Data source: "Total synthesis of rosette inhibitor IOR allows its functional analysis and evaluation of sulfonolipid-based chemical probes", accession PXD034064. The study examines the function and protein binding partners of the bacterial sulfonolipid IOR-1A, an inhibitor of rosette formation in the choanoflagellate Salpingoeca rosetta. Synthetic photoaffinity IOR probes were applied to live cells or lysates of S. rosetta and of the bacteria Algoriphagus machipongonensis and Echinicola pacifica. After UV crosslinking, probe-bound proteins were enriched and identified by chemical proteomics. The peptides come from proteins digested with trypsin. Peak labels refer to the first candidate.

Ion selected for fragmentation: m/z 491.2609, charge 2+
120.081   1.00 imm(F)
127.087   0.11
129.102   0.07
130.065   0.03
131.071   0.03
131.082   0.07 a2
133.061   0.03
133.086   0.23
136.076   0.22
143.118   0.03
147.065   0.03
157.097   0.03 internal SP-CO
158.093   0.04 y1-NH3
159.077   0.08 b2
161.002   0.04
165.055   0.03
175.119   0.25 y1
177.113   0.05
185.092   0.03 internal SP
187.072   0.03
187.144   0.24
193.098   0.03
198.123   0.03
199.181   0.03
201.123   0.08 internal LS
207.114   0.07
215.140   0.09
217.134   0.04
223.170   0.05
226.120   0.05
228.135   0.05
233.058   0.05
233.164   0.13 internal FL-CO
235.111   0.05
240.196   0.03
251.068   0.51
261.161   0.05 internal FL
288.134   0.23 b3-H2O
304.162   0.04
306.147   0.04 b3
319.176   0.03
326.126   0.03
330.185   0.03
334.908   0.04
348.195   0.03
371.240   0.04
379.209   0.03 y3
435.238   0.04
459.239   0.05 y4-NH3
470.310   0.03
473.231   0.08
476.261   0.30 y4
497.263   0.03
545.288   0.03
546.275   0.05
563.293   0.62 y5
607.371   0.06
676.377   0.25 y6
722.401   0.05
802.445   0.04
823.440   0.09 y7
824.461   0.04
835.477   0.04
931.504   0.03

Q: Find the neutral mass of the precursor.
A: By the relation M = (m/z − 1.00728) × 2, M is 980.507 Da.

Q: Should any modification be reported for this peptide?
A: No, there is none to report.

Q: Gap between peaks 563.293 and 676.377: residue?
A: Difference 113.084, in line with leucine or isoleucine (L/I) (residue mass 113.084).

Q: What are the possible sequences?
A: ASFLSPFGR, probability 0.99

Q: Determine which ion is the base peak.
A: m/z 120.081 corresponds to imm(F), i.e. the immonium ion of phenylalanine.

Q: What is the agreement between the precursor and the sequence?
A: m/z (calc) = 491.2613; error = -0.7 ppm.

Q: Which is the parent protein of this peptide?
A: tRNA 2-thiocytidine biosynthesis protein ttcA (PTSG_12069, F2U6G2, Salpingoeca rosetta), residues 70 to 78.